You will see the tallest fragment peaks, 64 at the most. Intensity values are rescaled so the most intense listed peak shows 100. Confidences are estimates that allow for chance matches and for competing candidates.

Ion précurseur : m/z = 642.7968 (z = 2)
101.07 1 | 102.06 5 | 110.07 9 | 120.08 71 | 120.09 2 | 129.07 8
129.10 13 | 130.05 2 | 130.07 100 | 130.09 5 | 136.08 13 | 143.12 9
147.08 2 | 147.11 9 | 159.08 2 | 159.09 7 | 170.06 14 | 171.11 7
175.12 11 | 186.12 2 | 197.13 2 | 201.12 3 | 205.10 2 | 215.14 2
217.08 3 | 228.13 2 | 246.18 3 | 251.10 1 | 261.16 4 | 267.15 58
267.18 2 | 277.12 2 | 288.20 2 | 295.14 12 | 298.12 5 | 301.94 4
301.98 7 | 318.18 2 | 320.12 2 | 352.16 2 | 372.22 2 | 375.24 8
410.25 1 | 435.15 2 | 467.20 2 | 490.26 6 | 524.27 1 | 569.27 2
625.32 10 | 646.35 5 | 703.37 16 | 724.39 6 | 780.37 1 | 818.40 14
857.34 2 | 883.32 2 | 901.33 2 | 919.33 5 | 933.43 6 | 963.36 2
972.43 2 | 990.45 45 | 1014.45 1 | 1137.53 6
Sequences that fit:
- FFGDDGGVDSIR 99%
Modified residues: none | Elemental formula: C56H81N15O20 | Mass error: +0.6 ppm | Explained intensity: 49% | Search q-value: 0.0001 | Precursor neutral mass: 1283.579 Da | Order not fixed by the main ion series: G7-V8
Ions assigned:
- 120.08: imm(F)
- 267.15: a2
- 990.45: y10
- 703.37: y7
- 818.40: y8
- 295.14: b2
- 175.12: y1
- 375.24: y3
- 933.43: y9
- 1137.53: y11
- 490.26: y4
- 646.35: y6
- 201.12: int. SI
- 288.20: y2
- 569.27: y11^2
- 320.12: int. FGD
- 972.43: y10-18
- 352.16: b3
- 467.20: b4
- 205.10: int. FG
- 435.15: int. FGDD

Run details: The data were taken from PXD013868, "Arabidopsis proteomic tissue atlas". Species sampled: Arabidopsis thaliana. The sample: strain: Columbia-0; genotype: wild type. The enzyme used for digestion was trypsin. Instrument used: Q Exactive HF. Fragmentation used: HCD.